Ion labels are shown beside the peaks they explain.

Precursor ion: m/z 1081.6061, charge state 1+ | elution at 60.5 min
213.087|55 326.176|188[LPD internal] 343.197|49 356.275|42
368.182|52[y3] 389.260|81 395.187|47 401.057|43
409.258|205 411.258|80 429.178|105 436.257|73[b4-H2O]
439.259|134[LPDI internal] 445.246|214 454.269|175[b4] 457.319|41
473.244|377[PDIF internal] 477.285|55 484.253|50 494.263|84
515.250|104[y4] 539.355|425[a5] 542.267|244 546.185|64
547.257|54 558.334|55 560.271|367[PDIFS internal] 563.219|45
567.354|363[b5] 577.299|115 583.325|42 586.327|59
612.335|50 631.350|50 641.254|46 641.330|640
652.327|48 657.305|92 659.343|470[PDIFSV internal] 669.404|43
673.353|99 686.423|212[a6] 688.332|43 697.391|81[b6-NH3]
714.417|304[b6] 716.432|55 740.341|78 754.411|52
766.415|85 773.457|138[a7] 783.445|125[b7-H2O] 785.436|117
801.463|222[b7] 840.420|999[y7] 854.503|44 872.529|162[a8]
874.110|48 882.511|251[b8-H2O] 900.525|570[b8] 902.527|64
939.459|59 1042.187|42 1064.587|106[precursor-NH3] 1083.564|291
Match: KLPDIFSVY
Reliability: 99%
Modifications: none | Formula: C53H80N10O14 | Share of listed intensity explained: 60% | Cleavages seen: 6 of 8 | Protein match: E3 ubiquitin-protein ligase TRIP12 (TRIP12, Q14669) | Location: 912-920 | Taxon: Homo sapiens | Precursor neutral mass: 1080.599 Da

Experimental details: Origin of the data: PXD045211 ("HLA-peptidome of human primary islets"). This sample is of Homo sapiens origin. Recorded for this sample: material: pancreatic islets; clinical group: non-diabetic donor; treatment: none (untreated); extract: HLA class I-bound peptides (W6/32 immunoprecipitation). Sample preparation did not include digestion with a protease. The instrument was timsTOF SCP.